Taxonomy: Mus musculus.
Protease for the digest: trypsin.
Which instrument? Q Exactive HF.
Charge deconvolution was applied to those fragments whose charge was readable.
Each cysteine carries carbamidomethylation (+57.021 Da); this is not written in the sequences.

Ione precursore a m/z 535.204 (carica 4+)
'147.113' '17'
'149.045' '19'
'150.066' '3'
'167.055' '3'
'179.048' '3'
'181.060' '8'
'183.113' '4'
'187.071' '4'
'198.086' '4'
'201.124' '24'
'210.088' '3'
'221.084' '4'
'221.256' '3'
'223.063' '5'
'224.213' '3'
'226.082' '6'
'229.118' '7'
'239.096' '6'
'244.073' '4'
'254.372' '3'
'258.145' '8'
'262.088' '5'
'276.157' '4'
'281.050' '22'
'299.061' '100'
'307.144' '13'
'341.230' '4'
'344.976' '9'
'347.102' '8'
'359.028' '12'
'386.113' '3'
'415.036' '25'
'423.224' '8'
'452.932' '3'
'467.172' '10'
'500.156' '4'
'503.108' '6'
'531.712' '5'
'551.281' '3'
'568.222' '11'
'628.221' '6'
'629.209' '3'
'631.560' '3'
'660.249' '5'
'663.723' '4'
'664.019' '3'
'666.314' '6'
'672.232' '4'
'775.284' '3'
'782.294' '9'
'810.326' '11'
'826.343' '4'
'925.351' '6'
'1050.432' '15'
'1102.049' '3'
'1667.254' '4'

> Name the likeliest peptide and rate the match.
VECGEGHFCHDNQTCCK
Confidence: 99%
Runners-up: none in contention

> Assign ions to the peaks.
- 147.113: y1
- 201.124: a2
- 229.118: b2
- 307.144: y2
- 347.102: internal ECG
- 467.172: y3
- 531.712: y8++
- 568.222: y4
- 782.294: y12++
- 810.326: y6
- 925.351: y7

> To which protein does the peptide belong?
Progranulin (Grn, P28798), residues 515 to 531.

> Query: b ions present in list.
b2.

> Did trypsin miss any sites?
There are none.

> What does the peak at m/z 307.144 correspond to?
The peak at m/z 307.144 is the ion y2, which here means the last 2 residues (CK), charge 1+.